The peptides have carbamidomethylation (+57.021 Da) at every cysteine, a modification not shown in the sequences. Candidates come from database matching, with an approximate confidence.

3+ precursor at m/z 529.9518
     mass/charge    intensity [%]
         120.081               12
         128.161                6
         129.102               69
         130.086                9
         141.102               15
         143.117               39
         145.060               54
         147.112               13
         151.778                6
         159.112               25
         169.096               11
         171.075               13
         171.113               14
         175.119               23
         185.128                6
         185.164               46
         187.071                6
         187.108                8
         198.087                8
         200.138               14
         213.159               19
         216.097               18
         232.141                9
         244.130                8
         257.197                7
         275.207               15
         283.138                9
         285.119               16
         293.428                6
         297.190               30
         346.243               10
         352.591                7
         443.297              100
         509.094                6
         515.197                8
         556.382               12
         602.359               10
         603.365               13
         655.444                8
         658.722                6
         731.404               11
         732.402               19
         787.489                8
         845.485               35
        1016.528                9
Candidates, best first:
1. SGASVGIDDMVIPAKK: 99%
Modified residues: none | Chemical formula: C68H118N18O23S | Precursor error: -0.1 ppm | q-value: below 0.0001 | Precursor neutral mass: 1586.834 Da | Order taken from the database: S1-G2, S4-M10
Labelled peaks: 147.112 is y_1; 275.207 is y_2; 346.243 is y_3; 443.297 is y_4; 556.382 is y_5; 655.444 is y_6; 145.060 is b_2; 216.097 is b_3; 129.102 is y_1-H2O; 130.086 is y_1-NH3; 257.197 is y_2-H2O; 198.087 is b_3-H2O; 285.119 is b_4-H2O; 244.130 is int(SVG); 297.190 is int(PAK)

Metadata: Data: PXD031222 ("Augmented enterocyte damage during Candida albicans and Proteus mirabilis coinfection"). The study's record names Candida albicans and Proteus mirabilis HI4320. The sample: strain: HI4320; medium: KBM cell culture medium; treatment: none (unconditioned medium); time: 5 h. Digestion of the proteins employed trypsin. MS instrument: Q Exactive HF.